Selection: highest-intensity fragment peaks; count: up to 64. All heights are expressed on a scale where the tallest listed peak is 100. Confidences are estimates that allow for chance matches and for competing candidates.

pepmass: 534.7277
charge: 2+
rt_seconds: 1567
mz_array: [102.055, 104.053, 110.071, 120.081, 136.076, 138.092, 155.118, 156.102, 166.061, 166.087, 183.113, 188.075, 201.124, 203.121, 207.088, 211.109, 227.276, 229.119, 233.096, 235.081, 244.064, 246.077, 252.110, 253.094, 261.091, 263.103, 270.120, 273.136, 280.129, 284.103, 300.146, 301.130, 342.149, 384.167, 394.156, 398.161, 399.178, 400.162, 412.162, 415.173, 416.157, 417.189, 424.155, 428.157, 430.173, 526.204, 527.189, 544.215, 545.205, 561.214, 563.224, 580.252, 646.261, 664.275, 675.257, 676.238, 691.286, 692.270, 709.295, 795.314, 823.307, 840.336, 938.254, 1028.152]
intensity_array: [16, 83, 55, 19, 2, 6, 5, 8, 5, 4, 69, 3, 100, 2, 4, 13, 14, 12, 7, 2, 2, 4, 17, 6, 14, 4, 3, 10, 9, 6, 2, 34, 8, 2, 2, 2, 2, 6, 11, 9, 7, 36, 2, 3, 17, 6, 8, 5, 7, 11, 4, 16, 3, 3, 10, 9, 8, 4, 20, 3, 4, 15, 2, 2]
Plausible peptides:
  EVMEYHNF (prob. 99%)
Chemical formula: C48H65N11O15S
Calculated mass: 1067.4382 Da
Cleavages seen: 6 of 7
Measured neutral mass: 1067.441 Da
Peptide ends: one end was not made by the enzyme
Stretches of unproven order: E1-V2
Peak labels: 102.055 (a1) | 104.053 (immonium M) | 110.071 (immonium H) | 120.081 (immonium F) | 136.076 (immonium Y) | 166.087 (y1) | 201.124 (a2) | 211.109 (b2-H2O) | 229.119 (b2) | 233.096 (int(ME-CO)) | 252.110 (int(HN)) | 261.091 (int(ME)) | 263.103 (y2-NH3) | 273.136 (int(YH-CO)) | 280.129 (y2) | 301.130 (int(YH)) | 342.149 (b3-H2O) | 399.178 (y3-H2O) | 400.162 (y3-NH3) | 412.162 (y6-NH3(2+)) | 415.173 (int(YHN)) | 417.189 (y3) | 424.155 (int(MEY)) | 430.173 (int(EYH)) | 544.215 (int(EYHN)) | 561.214 (int(MEYH)) | 563.224 (y4-NH3) | 580.252 (y4) | 691.286 (y5-H2O) | 692.270 (y5-NH3) | 709.295 (y5) | 823.307 (y6-NH3) | 840.336 (y6)

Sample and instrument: Peptides were produced with trypsin as the protease. Ion dissociation was performed by HCD.